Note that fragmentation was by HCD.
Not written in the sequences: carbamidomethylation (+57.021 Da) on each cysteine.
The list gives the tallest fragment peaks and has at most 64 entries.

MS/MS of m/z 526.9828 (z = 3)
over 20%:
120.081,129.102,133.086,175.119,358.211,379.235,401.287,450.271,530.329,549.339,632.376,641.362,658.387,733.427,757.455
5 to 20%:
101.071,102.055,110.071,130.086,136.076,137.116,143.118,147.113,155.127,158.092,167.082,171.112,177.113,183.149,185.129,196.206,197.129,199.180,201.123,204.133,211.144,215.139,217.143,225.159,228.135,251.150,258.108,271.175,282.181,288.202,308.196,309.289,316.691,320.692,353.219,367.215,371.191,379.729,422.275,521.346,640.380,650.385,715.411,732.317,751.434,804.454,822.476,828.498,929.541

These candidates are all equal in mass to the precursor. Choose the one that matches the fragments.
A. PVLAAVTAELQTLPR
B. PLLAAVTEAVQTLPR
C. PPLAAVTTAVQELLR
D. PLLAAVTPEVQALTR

PPLAAVTTAVQELLR, choice C.

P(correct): 0.99
Matched peaks: 175.119 y1, 288.202 y2, 401.287 y3, 530.329 y4, 658.387 y5, 757.455 y6, 828.498 y7, 929.541 y8, 308.196 b3, 379.235 b4, 450.271 b5, 549.339 b6, 650.385 b7, 751.434 b8, 822.476 b9, 158.092 y1-NH3, 271.175 y2-NH3, 640.380 y5-H2O, 641.362 y5-NH3, 320.692 y5-H2O^2+, 632.376 b7-H2O, 733.427 b8-H2O, 804.454 b9-H2O, 422.275 a5, 521.346 a6, 143.118 AV-CO internal, 171.112 AV internal, 183.149 PL-CO internal, 185.129 LA internal, 201.123 VT internal, 211.144 PL internal, 228.135 VQ internal, 258.108 QE internal, 282.181 PLA internal, 353.219 PLAA internal, 371.191 QEL internal, 101.071 immonium Q, 102.055 immonium E